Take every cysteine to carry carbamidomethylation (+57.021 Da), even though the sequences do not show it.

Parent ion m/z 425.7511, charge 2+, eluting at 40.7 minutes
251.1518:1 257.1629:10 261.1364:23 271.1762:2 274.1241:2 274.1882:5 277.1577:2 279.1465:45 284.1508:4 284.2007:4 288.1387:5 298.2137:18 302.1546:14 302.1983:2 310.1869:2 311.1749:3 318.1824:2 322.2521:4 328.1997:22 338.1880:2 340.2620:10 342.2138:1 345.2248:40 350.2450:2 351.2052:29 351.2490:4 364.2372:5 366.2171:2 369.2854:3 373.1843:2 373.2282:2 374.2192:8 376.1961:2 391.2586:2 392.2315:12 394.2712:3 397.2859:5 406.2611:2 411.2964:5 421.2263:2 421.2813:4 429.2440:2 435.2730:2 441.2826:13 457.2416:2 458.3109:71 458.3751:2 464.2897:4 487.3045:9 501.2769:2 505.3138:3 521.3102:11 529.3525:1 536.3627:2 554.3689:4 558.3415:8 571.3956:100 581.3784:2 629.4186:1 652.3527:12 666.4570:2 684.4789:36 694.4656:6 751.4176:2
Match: VVMGLFGK 90%
Molecular formula: C40H67N9O9S | Theoretical neutral mass: 849.4782 Da | Intensity explained: 9% | Cleavages seen: 5 of 7 | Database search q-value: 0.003 | Measured neutral mass: 849.488 Da | Stretches of unproven order: F6-K8
Peak assignments:
251.1518 1 ?
257.1629 10 ?
261.1364 23 ?
271.1762 2 ?
274.1241 2 ?
274.1882 5 ?
277.1577 2 ?
279.1465 45 ?
284.1508 4 ?
284.2007 4 ?
288.1387 5 ?
298.2137 18 ?
302.1546 14 ?
302.1983 2 ?
310.1869 2 ?
311.1749 3 ?
318.1824 2 ?
322.2521 4 ?
328.1997 22 ?
338.1880 2 ?
340.2620 10 ?
342.2138 1 ?
345.2248 40 ?
350.2450 2 ?
351.2052 29 y3
351.2490 4 ?
364.2372 5 ?
366.2171 2 ?
369.2854 3 ?
373.1843 2 ?
373.2282 2 ?
374.2192 8 ?
376.1961 2 ?
391.2586 2 ?
392.2315 12 ?
394.2712 3 ?
397.2859 5 ?
406.2611 2 ?
411.2964 5 ?
421.2263 2 ?
421.2813 4 ?
429.2440 2 ?
435.2730 2 ?
441.2826 13 ?
457.2416 2 ?
458.3109 71 ?
458.3751 2 ?
464.2897 4 y4
487.3045 9 ?
501.2769 2 ?
505.3138 3 ?
521.3102 11 y5
529.3525 1 ?
536.3627 2 ?
554.3689 4 ?
558.3415 8 ?
571.3956 100 ?
581.3784 2 ?
629.4186 1 ?
652.3527 12 y6
666.4570 2 ?
684.4789 36 ?
694.4656 6 ?
751.4176 2 y7

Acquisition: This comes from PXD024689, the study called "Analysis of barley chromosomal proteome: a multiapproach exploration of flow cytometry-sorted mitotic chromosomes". Sample organism: Hordeum vulgare. The sample: strain: Morex. Proteins were cut into peptides with trypsin. Spectra from maXis.